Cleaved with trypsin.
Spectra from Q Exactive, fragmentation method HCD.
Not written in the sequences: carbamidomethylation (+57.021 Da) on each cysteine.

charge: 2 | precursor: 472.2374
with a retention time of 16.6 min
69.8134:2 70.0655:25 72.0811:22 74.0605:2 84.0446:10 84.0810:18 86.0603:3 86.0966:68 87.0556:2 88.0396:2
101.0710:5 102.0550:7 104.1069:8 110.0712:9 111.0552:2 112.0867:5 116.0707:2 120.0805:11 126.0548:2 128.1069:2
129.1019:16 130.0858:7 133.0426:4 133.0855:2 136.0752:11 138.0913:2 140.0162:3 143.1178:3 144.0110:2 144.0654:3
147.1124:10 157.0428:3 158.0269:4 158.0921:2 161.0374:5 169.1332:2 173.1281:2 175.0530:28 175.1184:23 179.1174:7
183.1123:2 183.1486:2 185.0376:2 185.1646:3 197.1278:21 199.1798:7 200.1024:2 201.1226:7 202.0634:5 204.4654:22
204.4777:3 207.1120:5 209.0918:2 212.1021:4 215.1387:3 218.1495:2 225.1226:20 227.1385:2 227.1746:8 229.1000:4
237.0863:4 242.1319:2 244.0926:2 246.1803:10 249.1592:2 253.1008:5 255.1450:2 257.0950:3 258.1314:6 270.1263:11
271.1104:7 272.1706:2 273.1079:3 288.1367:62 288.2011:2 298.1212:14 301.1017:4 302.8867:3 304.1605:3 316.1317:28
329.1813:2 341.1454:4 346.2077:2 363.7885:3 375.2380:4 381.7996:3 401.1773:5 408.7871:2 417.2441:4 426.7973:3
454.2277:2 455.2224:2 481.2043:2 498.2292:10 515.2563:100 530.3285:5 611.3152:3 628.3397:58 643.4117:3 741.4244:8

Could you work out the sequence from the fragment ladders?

The neutral mass calculated from the precursor m/z 472.2374 and charge 2+ is 942.460 Da.

y ladder (C-terminus first), start = water + proton (19.018):
y1 175.1184: +156.1006 = R
y2 304.1605: +129.0421 = E
y4 515.2563: +211.0958 = a gap, perhaps N + P
y5 628.3397: +113.0834 = L/I
y6 741.4244: +113.0847 = L/I
Last y ion to MH+: 202.04 = a gap, perhaps D + S

Putting the steps together: <gap 202.04>LL<gap 211.0958>ER. This is not a full sequence. Read L as L or I.

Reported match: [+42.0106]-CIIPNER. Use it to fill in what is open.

202.04 Da is [+42.0106]-C[+57.0215], whose residues add up to 202.041.
211.0958 Da is PN, whose residues add up to 211.096.
Total: 942.459 Da calculated, 942.460 Da from the precursor.

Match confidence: very likely
Fragment annotation:
515.2563,y4
86.0966,Imm-L/I
288.1367,a2
628.3397,y5
175.0530,a1
316.1317,b2
70.0655,Imm-P
175.1184,y1
298.1212,b2-H2O
84.0446,Imm-E-H2O
498.2292,y4-NH3
741.4244,y6
227.1746,internal-II
199.1798,internal-II-CO
102.0550,Imm-E
258.1314,y4++
112.0867,Imm-R-NH3
401.1773,y3-NH3
341.1454,internal-PNE
212.1021,internal-PN
133.0426,Imm-C(cam)
611.3152,y5-NH3
304.1605,y2
454.2277,internal-IPNE
158.0921,y1-NH3
87.0556,Imm-N
244.0926,internal-NE